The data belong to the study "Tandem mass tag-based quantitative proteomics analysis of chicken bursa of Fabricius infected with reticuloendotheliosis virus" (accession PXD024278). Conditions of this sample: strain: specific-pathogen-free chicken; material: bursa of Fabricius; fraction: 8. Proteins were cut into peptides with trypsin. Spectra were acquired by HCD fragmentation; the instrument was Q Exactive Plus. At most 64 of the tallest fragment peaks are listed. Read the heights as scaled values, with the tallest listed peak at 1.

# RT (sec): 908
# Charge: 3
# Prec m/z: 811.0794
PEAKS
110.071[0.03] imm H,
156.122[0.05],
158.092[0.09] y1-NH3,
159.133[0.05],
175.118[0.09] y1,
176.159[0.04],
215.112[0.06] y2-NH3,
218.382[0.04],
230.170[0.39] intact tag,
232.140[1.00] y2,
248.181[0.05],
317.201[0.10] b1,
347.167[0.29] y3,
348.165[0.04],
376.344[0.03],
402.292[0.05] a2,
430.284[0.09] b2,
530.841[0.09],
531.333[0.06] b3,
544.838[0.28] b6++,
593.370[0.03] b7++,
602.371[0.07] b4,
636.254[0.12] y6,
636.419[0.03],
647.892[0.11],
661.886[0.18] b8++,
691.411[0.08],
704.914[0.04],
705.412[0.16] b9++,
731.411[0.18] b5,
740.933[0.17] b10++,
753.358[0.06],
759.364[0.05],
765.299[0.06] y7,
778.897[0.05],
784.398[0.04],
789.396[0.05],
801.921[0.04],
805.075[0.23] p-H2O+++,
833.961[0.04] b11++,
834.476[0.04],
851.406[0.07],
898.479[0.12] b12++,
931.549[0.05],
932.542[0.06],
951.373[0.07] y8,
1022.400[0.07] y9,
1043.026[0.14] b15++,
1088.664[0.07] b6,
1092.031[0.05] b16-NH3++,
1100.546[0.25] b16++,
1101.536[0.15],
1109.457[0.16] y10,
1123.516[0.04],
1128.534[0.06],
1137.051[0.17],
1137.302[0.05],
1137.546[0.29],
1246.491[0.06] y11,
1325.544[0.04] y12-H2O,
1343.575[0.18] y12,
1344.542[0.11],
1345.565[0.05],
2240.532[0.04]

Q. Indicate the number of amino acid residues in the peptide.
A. 18 residues in total.

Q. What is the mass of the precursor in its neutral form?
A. The neutral mass is 2430.216 Da, from (m/z − 1.00728) × 3.

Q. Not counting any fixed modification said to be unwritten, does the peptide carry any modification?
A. Yes, this peptide carries a TMT 6/10/11-plex tag on the N-terminus and a TMT 6/10/11-plex tag on K6.

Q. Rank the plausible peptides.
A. [TMT6plex]-SLTAEK[TMT6plex]PHSAWESSDDGR [0.99]

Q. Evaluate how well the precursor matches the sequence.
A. m/z (calc) = 811.0800; error = -0.7 ppm.